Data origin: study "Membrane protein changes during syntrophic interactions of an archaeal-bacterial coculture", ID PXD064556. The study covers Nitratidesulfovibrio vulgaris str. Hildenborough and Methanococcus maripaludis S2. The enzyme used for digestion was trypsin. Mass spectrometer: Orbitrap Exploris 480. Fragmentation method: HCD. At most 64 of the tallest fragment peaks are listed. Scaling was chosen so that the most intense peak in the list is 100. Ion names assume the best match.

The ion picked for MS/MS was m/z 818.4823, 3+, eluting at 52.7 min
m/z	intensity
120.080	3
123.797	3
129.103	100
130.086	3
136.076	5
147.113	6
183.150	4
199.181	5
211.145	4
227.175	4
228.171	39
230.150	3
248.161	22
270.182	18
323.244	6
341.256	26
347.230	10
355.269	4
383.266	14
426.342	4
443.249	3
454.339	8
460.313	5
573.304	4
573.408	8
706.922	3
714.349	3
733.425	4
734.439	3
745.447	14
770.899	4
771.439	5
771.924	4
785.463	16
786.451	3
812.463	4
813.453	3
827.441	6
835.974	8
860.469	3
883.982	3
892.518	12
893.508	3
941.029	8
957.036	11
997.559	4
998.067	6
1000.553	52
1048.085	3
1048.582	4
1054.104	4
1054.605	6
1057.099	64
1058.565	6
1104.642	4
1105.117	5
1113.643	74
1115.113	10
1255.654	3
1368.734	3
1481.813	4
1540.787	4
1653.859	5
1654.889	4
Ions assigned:
147.113: y1 +K
248.161: y2 +T
347.230: y3 +V
460.313: y4 +L
745.447: y7 +GDI
860.469: y8 +D
706.922: y13++
835.974: y15++ +EE
892.518: y16++ +I
957.036: y17++ +E
1000.553: y18++ +S
1057.099: y19++ +I
1113.643: y20++ +I
785.463: y21+++ +K
228.171: b2 +VK
341.256: b3 +I
454.339: b4 +I
941.029: b17++
997.559: b18++ +I
1054.104: b19++ +L
129.103: y1-H2O
130.086: y1-NH3
230.150: y2-H2O
1048.085: y19-H2O++
1048.582: y19-NH3++
1104.642: y20-H2O++
1105.117: y20-NH3++
211.145: b2-NH3
323.244: b3-H2O
426.342: a4
199.181: internal II-CO
227.175: internal II
355.269: internal KII
443.249: internal IISE
998.067: b18++ isotope
1054.605: b19++ isotope
Candidate peptides:
1. VKIISEIEEIGRILDGDILVTK	secure
PTMs: none; Elemental formula: C110H193N27O35; Precursor error: +4.0 ppm; Explained intensity: 79%; Bonds covered: 15 of 21; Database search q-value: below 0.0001; Source protein: Phosphoenolpyruvate synthase (ppsA, Q6LY97); Protein positions: 352-373; Observed mass: 2452.425 Da; Order not fixed by the main ion series: I10-L14, G16-D17